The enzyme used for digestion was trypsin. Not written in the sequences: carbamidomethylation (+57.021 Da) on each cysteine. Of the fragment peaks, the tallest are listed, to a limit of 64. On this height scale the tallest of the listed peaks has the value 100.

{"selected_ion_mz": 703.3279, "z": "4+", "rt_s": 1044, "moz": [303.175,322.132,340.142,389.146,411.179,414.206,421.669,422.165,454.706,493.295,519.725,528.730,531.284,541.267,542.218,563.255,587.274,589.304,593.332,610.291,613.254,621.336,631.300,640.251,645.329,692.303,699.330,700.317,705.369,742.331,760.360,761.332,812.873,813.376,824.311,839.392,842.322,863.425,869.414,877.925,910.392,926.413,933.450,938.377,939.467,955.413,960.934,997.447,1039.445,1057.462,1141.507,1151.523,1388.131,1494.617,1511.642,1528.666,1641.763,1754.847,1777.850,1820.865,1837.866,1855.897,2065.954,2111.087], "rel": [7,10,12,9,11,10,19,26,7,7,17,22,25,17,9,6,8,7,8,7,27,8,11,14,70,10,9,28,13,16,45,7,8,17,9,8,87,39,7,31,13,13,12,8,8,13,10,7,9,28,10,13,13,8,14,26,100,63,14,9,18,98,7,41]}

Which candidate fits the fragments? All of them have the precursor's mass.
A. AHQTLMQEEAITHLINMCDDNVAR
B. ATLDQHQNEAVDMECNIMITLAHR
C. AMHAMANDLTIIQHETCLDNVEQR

Candidate C, AMHAMANDLTIIQHETCLDNVEQR. b and y ions that find a matching peak: 1 for A, 3 for B and 18 for C.

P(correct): 0.99
Fragment matches:
- y2, 303.175
- b3-18, 322.132
- b3, 340.142
- int CLD, 389.146
- b4, 411.179
- y3-18, 414.206
- b8^2, 421.669
- b10-18^2, 519.725
- b10^2, 528.730
- y4, 531.284
- b5, 542.218
- b6, 613.254
- y5, 645.329
- y11-17^2, 692.303
- y6-18, 742.331
- y6, 760.360
- y13-17^2, 812.873
- b8-18, 824.311
- b8, 842.322
- y14-17^2, 869.414
- y14^2, 877.925
- b9-17, 938.377
- b9, 955.413
- b17-17^2, 960.934
- b10-17, 1039.445
- b11-18, 1151.523
- y12-17, 1511.642
- y12, 1528.666
- y13, 1641.763
- y14, 1754.847
- b16, 1777.850
- y15-18, 1837.866
- y15, 1855.897
- y17-18, 2065.954